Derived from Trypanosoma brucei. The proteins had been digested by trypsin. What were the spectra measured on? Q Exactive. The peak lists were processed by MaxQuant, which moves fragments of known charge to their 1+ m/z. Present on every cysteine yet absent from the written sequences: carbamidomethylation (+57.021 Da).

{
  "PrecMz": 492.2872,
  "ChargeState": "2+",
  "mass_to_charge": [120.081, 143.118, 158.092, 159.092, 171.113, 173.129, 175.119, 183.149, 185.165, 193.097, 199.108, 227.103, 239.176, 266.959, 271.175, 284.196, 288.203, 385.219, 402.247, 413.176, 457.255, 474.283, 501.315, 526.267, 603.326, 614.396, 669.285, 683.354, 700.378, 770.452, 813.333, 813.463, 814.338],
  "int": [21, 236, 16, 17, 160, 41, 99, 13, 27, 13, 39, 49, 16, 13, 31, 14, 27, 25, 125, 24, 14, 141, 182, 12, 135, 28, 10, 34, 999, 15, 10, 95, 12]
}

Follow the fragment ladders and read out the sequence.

For the precursor at m/z 492.2872 in charge state 2+, the neutral mass is 982.560 Da.

Stepping through the y ions from the C-terminus, beginning from water plus a proton (19.018):
y1 175.119: +156.101 = R
y2 288.203: +113.084 = L/I
y3 474.283: +186.080 = W
y4 603.326: +129.043 = E
y5 700.378: +97.052 = P
y6 813.463: +113.085 = L/I
From the last y ion to the intact peptide (MH+): 170.10 = possibly A + V, or G + L/I (order not shown)

Start at 1.007 (a proton) and follow the b series from the N-terminus:
b2 171.113: +170.106 = possibly A + V, or G + L/I (order not shown)
b3 284.196: +113.083 = L/I

So far the sequence reads [gap 170.106]LPEWLR, with masses in place of the unread parts. L stands for leucine or isoleucine, which have the same mass.

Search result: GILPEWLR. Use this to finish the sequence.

170.106 Da is GI, whose residues add up to 170.106.
The peptide's calculated mass is 982.560 Da.

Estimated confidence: 99%
Peak identities: 700.378 y5, 143.118 a2, 171.113 b2, 474.283 y3, 603.326 y4, 175.119 y1, 813.463 y6, 227.103 int. PE, 199.108 int. PE-CO, 683.354 y5-NH3, 271.175 y2-NH3, 288.203 y2, 159.092 W immonium, 158.092 y1-NH3, 457.255 y3-NH3, 284.196 b3, 526.267 int. LPEW